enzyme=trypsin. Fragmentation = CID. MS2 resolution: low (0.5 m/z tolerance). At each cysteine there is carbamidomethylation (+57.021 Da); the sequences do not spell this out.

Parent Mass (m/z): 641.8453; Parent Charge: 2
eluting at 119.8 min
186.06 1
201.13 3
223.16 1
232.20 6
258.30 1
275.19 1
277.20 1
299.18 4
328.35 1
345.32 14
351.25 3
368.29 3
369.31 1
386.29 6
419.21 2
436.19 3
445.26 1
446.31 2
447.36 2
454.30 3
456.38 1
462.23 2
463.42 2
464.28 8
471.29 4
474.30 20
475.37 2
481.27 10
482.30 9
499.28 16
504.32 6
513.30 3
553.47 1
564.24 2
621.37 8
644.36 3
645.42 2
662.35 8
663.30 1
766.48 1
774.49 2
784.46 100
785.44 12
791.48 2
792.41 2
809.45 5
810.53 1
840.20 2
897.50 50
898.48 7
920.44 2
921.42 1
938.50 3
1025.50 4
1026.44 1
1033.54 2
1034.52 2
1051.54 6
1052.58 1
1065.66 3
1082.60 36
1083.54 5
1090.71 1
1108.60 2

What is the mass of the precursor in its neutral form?
From (m/z − 1.00728) × 2 we get 1281.676 Da.

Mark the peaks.
232.20 is y2; 345.32 is y3; 474.30 is y4; 621.37 is y5; 784.46 is y6; 897.50 is y7; 1025.50 is y8; 513.30 is y8++; 1082.60 is y9; 201.13 is b2; 386.29 is b4; 499.28 is b5; 662.35 is b6; 809.45 is b7; 938.50 is b8; 1051.54 is b9; 1108.60 is b10; 504.32 is y8-H2O++; 1065.66 is y9-NH3; 368.29 is b4-H2O; 481.27 is b5-H2O; 644.36 is b6-H2O; 791.48 is b7-H2O; 792.41 is b7-NH3; 1033.54 is b9-H2O; 471.29 is a5; 475.37 is y4 isotope; 663.30 is b6 isotope; 785.44 is y6 isotope; 810.53 is b7 isotope; 898.48 is y7 isotope; 1026.44 is y8 isotope; 1052.58 is b9 isotope; 1083.54 is y9 isotope

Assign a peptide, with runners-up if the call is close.
SLGQLYFELGR - confident, 99%

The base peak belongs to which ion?
That peak, m/z 784.46, is y6: the last 6 residues (YFELGR), charge 1+.

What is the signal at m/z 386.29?
Identity of m/z 386.29: b4 - the first 4 residues (SLGQ), charge 1+.

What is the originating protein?
diguanylate cyclase (B9G79_00860, A0A1Z3N416, Bdellovibrio bacteriovorus), residues 298 to 308.